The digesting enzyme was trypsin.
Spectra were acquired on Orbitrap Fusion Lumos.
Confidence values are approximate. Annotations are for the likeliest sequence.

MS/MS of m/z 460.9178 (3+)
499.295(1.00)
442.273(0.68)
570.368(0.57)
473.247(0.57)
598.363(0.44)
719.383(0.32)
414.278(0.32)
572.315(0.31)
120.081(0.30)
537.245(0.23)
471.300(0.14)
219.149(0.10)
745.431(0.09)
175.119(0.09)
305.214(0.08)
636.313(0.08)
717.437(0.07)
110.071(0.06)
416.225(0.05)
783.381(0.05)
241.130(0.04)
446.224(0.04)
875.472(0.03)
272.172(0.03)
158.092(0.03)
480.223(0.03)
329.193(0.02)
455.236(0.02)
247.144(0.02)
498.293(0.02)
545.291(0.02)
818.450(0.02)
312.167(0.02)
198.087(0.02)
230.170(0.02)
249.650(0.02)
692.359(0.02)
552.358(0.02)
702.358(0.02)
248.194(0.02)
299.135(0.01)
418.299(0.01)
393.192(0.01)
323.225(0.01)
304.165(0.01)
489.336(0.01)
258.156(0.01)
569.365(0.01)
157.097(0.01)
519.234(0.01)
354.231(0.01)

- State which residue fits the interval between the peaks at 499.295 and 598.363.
  With a residue mass of 99.068, valine (V) matches the gap of 99.068.

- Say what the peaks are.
  110.07: imm. H, 120.08: imm. F, 157.10: internal-GV, 158.09: y1-NH3, 175.12: y1, 219.15: internal-VF-CO, 247.14: internal-VF, 258.16: y2-CH4SO, 304.17: internal-GVF, 305.21: tag ion, 329.19: y3-CH4SO, 393.19: y3, 414.28: a1, 416.23: y4-CH4SO, 442.27: b1, 471.30: a2, 473.25: y5-CH4SO, 480.22: y4, 499.30: b2, 519.23: y5-H2O, 537.25: y5, 570.37: a3, 572.32: y6-CH4SO, 598.36: b3, 636.31: y6, 717.44: a4, 719.38: y7-CH4SO, 745.43: b4, 783.38: y7, 818.45: y8-CH4SO, 875.47: y9-CH4SO

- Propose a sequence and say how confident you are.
  (tmtpro)-HGVFVGSAM(ox)R
ID confidence: very strong

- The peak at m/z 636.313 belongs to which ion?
  Peak at m/z 636.313, assigned y6: the last 6 residues (VGSAMR), charge 1+.